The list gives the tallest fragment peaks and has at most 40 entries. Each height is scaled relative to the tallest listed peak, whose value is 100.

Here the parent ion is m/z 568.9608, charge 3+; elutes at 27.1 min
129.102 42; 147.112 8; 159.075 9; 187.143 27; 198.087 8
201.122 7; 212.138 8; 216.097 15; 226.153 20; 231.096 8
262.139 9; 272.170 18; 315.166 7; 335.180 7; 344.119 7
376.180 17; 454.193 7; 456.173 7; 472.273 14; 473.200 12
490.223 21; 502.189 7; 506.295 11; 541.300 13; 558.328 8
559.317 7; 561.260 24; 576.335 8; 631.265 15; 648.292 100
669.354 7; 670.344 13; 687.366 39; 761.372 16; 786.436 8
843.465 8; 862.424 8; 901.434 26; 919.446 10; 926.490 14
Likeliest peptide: KTEISQVGTISANNDK
Match probability: 0.99
Modified residues: none | Elemental formula: C70H121N21O28 | Share of listed intensity explained: 81% | From protein: Chaperonin GroEL (groEL, A0A0K2G9S5) | Position in protein: 140-155 | Neutral mass: 1703.861 Da | Residues whose order the peaks leave open: K1-I4, S5-Q6
Peaks accounted for: 147.112 (y1) | 262.139 (y2) | 376.180 (y3) | 490.223 (y4) | 561.260 (y5) | 648.292 (y6) | 761.372 (y7) | 862.424 (y8) | 919.446 (y9) | 472.273 (b4) | 687.366 (b6) | 786.436 (b7) | 843.465 (b8) | 129.102 (y1-H2O) | 473.200 (y4-NH3) | 631.265 (y6-NH3) | 901.434 (y9-H2O) | 212.138 (b2-H2O) | 541.300 (b5-H2O) | 669.354 (b6-H2O) | 670.344 (b6-NH3) | 335.180 (b6-H2O^2) | 926.490 (b9-H2O) | 159.075 (internal-GT) | 198.087 (internal-SQ-H2O) | 201.122 (internal-IS) | 216.097 (internal-SQ) | 231.096 (internal-TE) | 315.166 (internal-SQV) | 344.119 (internal-NND)

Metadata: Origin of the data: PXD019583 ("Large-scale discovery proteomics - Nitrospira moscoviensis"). Sample origin: Nitrospira moscoviensis. Recorded for this sample: run type: fraction series; strain: M-1; genome: NZ_CP011801.1; material: cells; medium: NOB mineral salts medium with nitrite; setting: membrane bioreactor, steady state; extract: soluble protein fraction, high pH reversed-phase fractionated; fraction: high pH fraction 2. The peptides come from proteins digested with trypsin. What were the spectra measured on? Q Exactive.